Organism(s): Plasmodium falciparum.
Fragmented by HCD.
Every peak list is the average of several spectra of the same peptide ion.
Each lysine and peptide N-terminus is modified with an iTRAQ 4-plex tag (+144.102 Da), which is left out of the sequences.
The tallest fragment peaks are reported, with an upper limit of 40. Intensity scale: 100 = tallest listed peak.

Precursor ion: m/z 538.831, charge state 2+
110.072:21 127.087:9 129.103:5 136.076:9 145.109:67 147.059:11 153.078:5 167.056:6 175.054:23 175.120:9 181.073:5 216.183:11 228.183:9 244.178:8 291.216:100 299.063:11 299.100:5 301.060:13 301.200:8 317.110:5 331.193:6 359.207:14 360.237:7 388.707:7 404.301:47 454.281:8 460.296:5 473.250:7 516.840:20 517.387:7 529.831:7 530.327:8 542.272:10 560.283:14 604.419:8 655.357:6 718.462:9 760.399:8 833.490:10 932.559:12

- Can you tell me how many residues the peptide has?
  Peptide length = 7 residues.

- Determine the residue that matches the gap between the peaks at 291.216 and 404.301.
  Between the peaks lies a gap of 113.085, matching leucine or isoleucine (L/I), for which the residue mass is 113.084.

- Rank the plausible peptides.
  VDNSILK (firm)

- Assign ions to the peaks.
  145.109	tag ion
216.183	a1
244.178	b1
291.216	y1
299.100	DNS-H2O internal
317.110	DNS internal
359.207	b2
404.301	y2
473.250	b3
517.387	y3
529.831	p-H2O 2+
530.327	p-NH3 2+
542.272	b4-H2O
560.283	b4
604.419	y4
655.357	b5-H2O
718.462	y5
833.490	y6

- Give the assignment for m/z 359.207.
  For m/z 359.207, the assignment is b2: the first 2 residues (VD), charge 1+.

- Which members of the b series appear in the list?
  b1, b2, b3 and b4.